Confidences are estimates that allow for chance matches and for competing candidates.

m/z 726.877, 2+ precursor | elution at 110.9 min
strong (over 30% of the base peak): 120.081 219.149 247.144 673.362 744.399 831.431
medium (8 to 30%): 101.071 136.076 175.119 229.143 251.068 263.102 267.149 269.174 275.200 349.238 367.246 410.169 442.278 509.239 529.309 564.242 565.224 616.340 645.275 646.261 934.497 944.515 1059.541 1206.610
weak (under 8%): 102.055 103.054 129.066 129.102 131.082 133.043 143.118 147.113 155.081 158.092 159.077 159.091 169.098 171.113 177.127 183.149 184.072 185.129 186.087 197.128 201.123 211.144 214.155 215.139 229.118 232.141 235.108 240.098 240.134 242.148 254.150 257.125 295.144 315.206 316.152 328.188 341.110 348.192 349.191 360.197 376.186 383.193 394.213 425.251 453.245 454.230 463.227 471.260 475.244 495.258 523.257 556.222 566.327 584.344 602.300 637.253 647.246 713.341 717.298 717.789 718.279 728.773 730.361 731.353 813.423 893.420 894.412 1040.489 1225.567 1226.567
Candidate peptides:
- VFFDISAGSSPLGR	near certain, 99%
Modifications: none
Formula: C66H101N17O20
Backbone bonds with an ion: 11 of 13
Protein: Peptidyl-prolyl cis-trans isomerase (D9Q98_005891, A0A9D4TWN5)
Protein positions: 6-19
Precursor neutral mass: 1451.739 Da
Fragment matches:
175.119: y1 +R
232.141: y2 +G
442.278: y4 +PL
529.309: y5 +S
616.340: y6 +S
673.362: y7 +G
744.399: y8 +A
831.431: y9 +S
944.515: y10 +I
1059.541: y11 +D
1206.610: y12 +F
247.144: b2 +VF
394.213: b3 +F
509.239: b4 +D
158.092: y1-17
425.251: y4-17
813.423: y9-18
219.149: a2
101.071: int(AG-28)
129.066: int(AG)
131.082: int(SA-28)
143.118: int(LG-28)
159.077: int(SA)
171.113: int(LG)
183.149: int(PL-28)
201.123: int(IS)
211.144: int(PL)
229.118: int(DI)
235.108: int(FD-28)
263.102: int(FD)
267.149: int(FF-28)
295.144: int(FF)
316.152: int(DIS)
376.186: int(FDI)
410.169: int(FFD)
523.257: int(FFDI)
120.081: immonium F

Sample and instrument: Sample origin: Chlorella vulgaris. Experimental condition: material: whole cells; treatment: spark discharge; extract: pellet; time: directly processed. The protease used was trypsin. Spectra were acquired by HCD fragmentation; the instrument was Q Exactive.